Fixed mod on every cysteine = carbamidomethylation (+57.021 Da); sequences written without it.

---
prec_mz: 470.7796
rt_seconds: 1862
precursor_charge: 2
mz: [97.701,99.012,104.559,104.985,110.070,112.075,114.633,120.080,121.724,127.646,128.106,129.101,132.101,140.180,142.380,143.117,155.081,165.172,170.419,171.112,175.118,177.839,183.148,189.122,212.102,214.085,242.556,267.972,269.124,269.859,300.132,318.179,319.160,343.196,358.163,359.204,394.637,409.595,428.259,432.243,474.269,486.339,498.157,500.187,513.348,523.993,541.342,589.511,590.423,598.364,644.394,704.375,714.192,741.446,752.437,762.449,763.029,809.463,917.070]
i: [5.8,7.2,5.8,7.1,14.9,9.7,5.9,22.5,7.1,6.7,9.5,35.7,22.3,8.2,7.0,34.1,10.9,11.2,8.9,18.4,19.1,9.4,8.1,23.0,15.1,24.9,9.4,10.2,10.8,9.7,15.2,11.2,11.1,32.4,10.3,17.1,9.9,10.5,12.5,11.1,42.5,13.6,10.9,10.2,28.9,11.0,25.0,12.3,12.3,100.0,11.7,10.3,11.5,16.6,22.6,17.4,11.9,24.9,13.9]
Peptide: RLSALGPGGL (prob. 0.99)
Mods: none; Molecular formula: C41H73N13O12; Precursor mass error: -5.9 ppm; Cleavages seen: 5 of 9; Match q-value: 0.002; Organism: Flavobacterium johnsoniae; Observed mass: 939.545 Da; Residues whose order the peaks leave open: R1-A4, P7-G8
Peak labels: y1 132.101, y2-H2O 171.112, y2 189.122, internal-GPG 212.102, internal-GPGG 269.124, y4 343.196, b4 428.259, a5 513.348, b5 541.342, b6 598.364, b8 752.437, b9 809.463

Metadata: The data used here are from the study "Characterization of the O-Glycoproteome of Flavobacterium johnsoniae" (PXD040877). The sample was sourced from Flavobacterium johnsoniae UW101. Conditions of this sample: strain: UW101; material: soluble fraction; extract: SDS-PAGE gel bands, trypsin digest. Proteins were proteolysed with trypsin. The instrument was Orbitrap Fusion Lumos.